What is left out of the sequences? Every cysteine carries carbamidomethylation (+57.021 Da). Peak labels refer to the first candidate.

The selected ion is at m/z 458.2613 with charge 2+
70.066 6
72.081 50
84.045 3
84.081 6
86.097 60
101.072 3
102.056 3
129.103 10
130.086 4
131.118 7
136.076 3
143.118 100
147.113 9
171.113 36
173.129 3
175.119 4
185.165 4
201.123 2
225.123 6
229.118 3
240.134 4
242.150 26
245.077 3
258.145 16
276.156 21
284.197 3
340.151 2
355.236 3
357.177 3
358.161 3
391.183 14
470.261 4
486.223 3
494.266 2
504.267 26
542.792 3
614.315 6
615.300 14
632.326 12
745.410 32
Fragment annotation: y(1) +K (147.113), y(2) +E (276.156), y(3) +D (391.183), y(4) +L (504.267), y(5) +Q (632.326), y(6) +L (745.410), b(2) +AV (171.113), b(3) +L (284.197), y(1)-H2O (129.103), y(1)-NH3 (130.086), y(2)-H2O (258.145), y(5)-H2O (614.315), y(5)-NH3 (615.300), a(2) (143.118), int LD-CO (201.123), int LD (229.118), int LQ (242.150), int DE (245.077), int LDE-H2O (340.151), int LQL (355.236), int QLD (357.177), int LDE (358.161), int LQLD (470.261), int QLDE (486.223), immonium V (72.081), immonium E-H2O (84.045), immonium K-NH3 (84.081), immonium L/I (86.097), immonium Q (101.072), immonium E (102.056)
Sequence: AVLQLDEK
Conf.: almost certain
Molecular formula: C40H70N10O14; Theoretical neutral mass: 914.5073 Da; Bonds covered: 6 of 7; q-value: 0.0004

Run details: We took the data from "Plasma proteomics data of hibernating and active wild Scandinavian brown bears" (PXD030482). Sample: Ursus arctos arctos. Conditions of this sample: material: blood plasma (EDTA); extract: 50K MWCO filter permeate. Cleaved with trypsin. Acquired on Q Exactive HF with HCD.